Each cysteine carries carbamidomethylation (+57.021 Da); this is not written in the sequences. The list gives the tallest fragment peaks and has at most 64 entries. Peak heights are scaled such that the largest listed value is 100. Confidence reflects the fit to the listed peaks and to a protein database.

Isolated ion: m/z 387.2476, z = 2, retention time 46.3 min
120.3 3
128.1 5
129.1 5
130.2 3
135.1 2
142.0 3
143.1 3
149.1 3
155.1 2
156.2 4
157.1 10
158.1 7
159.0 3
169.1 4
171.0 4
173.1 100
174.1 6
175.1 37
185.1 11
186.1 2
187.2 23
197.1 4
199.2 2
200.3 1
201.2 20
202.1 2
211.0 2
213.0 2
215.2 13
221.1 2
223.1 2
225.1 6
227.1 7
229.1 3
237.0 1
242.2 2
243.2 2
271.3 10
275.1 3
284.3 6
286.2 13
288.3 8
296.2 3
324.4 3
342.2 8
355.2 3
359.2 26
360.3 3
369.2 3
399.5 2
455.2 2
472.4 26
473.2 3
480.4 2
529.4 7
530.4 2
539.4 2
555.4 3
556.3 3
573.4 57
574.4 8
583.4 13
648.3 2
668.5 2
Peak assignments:
  173.1 a2
  573.4 y5
  175.1 y1
  359.2 y3
  472.4 y4
  201.2 b2
  271.3 y2-NH3
  157.1 y1-H2O
  288.3 y2
  574.4 y5 M+1
  342.2 y3-NH3
  284.3 b3-H2O
  360.3 y3 M+1
  473.2 y4 M+1
  556.3 y5-NH3
  555.4 y5-H2O
  668.5 y6-H2O
Matches: {"SLTLALR": "confident"}
Mods: none
Monoisotopic mass: 772.4807 Da
Precursor mass error: -0.1 ppm
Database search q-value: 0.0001
Protein: Phenylalanine--tRNA ligase beta subunit (pheT, I7G3K9)
Location: 792-798
Taxon: Mycolicibacterium smegmatis

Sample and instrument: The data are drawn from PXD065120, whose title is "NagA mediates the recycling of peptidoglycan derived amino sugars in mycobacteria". Sample source (organism): Mycolicibacterium smegmatis. Experimental condition: material: whole cells; medium: Middlebrook 7H9; time: mid-exponential phase (OD600 0.8); genotype: wild type. Proteolytic enzyme: trypsin. The instrument used was Orbitrap Fusion. Low-resolution MS/MS; allow 0.5 m/z on fragment masses.